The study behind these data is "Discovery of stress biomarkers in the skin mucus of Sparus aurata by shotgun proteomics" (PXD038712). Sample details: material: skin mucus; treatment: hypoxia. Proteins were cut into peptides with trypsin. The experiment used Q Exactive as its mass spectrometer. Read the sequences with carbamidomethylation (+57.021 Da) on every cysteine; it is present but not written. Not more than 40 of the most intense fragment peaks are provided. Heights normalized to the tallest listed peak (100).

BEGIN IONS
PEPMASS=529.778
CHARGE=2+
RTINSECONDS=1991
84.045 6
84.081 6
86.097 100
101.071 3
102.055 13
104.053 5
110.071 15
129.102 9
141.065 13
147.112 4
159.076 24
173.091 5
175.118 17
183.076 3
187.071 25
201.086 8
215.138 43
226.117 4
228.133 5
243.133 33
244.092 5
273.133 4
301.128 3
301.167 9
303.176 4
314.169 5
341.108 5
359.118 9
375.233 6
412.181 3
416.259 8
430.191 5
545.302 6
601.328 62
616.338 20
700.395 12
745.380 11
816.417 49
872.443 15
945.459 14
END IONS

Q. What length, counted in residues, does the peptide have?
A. Its length is 9 residues.

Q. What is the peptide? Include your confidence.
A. IEAEAELQR [almost certain, 99%]

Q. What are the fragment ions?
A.
* 84.045 = imm E-18
* 86.097 = imm L/I
* 101.071 = imm Q
* 102.055 = imm E
* 173.091 = int EA-28
* 175.118 = y1
* 183.076 = int EA-18
* 201.086 = int EA
* 215.138 = a2
* 243.133 = b2
* 303.176 = y2
* 314.169 = b3
* 416.259 = y3
* 545.302 = y4
* 616.338 = y5
* 745.380 = y6
* 816.417 = y7
* 945.459 = y8

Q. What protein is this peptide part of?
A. Major vault protein (MVP, A0A671WGR6), residues 774 to 782.

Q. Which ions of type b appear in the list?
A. b2 and b3.